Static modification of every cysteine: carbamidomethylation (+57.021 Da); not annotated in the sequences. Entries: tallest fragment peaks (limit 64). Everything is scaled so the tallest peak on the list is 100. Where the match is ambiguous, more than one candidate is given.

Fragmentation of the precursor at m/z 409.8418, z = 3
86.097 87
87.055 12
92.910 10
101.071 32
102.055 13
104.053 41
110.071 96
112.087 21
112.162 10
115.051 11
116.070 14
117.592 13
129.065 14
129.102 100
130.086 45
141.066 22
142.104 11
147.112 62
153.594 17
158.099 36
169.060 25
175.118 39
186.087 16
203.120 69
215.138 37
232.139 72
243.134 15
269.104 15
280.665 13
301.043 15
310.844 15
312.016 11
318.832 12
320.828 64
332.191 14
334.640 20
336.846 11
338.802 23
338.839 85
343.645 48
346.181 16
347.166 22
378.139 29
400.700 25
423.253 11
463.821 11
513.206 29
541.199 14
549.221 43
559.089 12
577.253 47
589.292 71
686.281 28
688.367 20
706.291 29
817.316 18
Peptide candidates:
* ANQPMHSDDGR 0.99
Elemental formula: C47H74N18O19S
Intensity explained: 33%
Backbone bonds with an ion: 7 of 10
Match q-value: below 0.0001
Protein: asparagine synthase (glutamine-hydrolyzing) (NITMOv2_3492, A0A0K2GGA1)
Protein positions: 62-72
Precursor neutral mass: 1226.504 Da
Order not shown by the fragments: A1-N2, Q3-P4, S7-D8
Assignments:
86.097 87 ?
87.055 12 imm N
92.910 10 ?
101.071 32 imm Q
102.055 13 ?
104.053 41 imm M
110.071 96 imm H
112.087 21 imm R-NH3
112.162 10 ?
115.051 11 ?
116.070 14 ?
117.592 13 ?
129.065 14 ?
129.102 100 ?
130.086 45 ?
141.066 22 ?
142.104 11 ?
147.112 62 ?
153.594 17 ?
158.099 36 ?
169.060 25 b2-NH3
175.118 39 y1
186.087 16 b2
203.120 69 ?
215.138 37 ?
232.139 72 y2
243.134 15 ?
269.104 15 ?
280.665 13 ?
301.043 15 ?
310.844 15 ?
312.016 11 ?
318.832 12 ?
320.828 64 ?
332.191 14 ?
334.640 20 y6-H2O(2+)
336.846 11 ?
338.802 23 ?
338.839 85 ?
343.645 48 y6(2+)
346.181 16 ?
347.166 22 y3
378.139 29 ?
400.700 25 ?
423.253 11 ?
463.821 11 ?
513.206 29 y9-NH3(2+)
541.199 14 ?
549.221 43 y5
559.089 12 ?
577.253 47 ?
589.292 71 ?
686.281 28 y6
688.367 20 ?
706.291 29 ?
817.316 18 y7

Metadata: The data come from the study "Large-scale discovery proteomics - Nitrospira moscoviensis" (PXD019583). The sample is from Nitrospira moscoviensis. Conditions of this sample: run type: fraction series; strain: M-1; genome: NZ_CP011801.1; material: cells; medium: NOB mineral salts medium with nitrite; setting: membrane bioreactor, steady state; extract: soluble protein fraction, high pH reversed-phase fractionated; fraction: high pH fraction 8. The enzyme used for digestion was trypsin. These spectra were measured on Q Exactive.